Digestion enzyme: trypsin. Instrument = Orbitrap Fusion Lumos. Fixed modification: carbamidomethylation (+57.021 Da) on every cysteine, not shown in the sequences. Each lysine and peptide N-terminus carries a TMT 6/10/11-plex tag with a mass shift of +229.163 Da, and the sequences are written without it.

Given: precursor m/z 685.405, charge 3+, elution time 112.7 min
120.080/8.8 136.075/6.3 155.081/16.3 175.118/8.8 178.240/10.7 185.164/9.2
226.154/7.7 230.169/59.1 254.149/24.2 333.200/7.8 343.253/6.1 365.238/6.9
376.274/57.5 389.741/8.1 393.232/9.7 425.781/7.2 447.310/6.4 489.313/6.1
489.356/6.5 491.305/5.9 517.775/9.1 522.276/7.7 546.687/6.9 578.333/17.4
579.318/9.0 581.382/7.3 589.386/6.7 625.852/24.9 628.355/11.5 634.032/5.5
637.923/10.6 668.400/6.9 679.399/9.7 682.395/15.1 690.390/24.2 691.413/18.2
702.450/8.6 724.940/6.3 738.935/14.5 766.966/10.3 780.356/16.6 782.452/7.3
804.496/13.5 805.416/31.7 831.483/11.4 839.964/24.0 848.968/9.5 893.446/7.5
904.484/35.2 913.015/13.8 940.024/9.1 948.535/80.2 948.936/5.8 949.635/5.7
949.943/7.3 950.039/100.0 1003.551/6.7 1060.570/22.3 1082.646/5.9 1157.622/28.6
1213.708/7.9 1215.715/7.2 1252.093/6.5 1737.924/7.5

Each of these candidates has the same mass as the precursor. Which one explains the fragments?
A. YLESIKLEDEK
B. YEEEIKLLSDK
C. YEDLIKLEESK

Option B. Matching b and y ions: 4 for A, 19 for B and 6 for C.

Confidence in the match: 99%
Annotation:
ion	m/z
whole tag	230.169
y(1)	376.274
b(6)++	625.852
b(10)++	839.964
y(4)	691.413
y(3)	578.333
b(4)	780.356
b(7)++	682.395
b(8)++	738.935
y(5)	804.496
y(10)++	831.483
y(7)++	637.923
y(9)++	766.966
precursor-H2O+++	679.399
b(1)	393.232
y(8)++	702.450
b(2)	522.276
b(5)	893.446
y(6)++	581.382
b(9)++	782.452
a(1)	365.238
imm Y	136.075
y(2)	491.305